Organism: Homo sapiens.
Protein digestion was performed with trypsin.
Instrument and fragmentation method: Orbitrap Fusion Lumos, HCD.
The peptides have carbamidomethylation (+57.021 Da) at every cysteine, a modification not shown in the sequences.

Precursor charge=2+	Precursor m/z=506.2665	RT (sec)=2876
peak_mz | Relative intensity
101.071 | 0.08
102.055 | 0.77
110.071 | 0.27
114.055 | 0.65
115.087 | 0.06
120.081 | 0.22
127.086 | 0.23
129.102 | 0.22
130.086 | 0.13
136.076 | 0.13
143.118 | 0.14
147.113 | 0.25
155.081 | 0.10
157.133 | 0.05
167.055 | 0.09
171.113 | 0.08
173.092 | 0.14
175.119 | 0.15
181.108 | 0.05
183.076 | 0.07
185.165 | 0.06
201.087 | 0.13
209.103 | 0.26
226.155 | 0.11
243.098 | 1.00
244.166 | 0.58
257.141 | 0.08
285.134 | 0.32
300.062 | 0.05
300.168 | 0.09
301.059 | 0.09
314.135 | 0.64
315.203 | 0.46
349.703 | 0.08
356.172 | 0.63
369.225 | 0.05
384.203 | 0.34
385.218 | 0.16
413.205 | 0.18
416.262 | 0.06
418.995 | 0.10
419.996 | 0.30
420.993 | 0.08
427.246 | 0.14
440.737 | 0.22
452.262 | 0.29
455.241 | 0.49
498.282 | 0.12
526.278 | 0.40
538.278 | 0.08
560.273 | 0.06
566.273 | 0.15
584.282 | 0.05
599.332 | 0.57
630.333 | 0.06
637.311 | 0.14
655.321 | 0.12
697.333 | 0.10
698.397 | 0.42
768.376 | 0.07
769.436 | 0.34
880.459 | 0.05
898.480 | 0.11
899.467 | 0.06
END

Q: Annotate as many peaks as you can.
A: 147.11 is y1, 244.17 is y2, 315.20 is y3, 452.26 is y4, 599.33 is y5, 300.17 is y5++, 698.40 is y6, 349.70 is y6++, 769.44 is y7, 385.22 is y7++, 898.48 is y8, 114.06 is b1, 243.10 is b2, 314.14 is b3, 413.21 is b4, 560.27 is b5, 697.33 is b6, 768.38 is b7, 129.10 is y1-H2O, 130.09 is y1-NH3, 226.16 is y2-H2O, 880.46 is y8-H2O, 440.74 is y8-H2O++, 143.12 is int(AV-CO), 171.11 is int(AV), 173.09 is int(EA-CO), 181.11 is int(HA-CO), 183.08 is int(EA-H2O), 201.09 is int(EA), 209.10 is int(HA), 257.14 is int(FH-CO), 285.13 is int(FH), 356.17 is int(FHA), 384.20 is int(VFH), 455.24 is int(AVFH), 102.06 is Imm-E, 110.07 is Imm-H, 120.08 is Imm-F

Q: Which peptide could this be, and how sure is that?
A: (+42.01)-AEAVFHAPK - 0.99

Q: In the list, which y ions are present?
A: y1, y2, y3, y4, y5, y6, y7 and y8.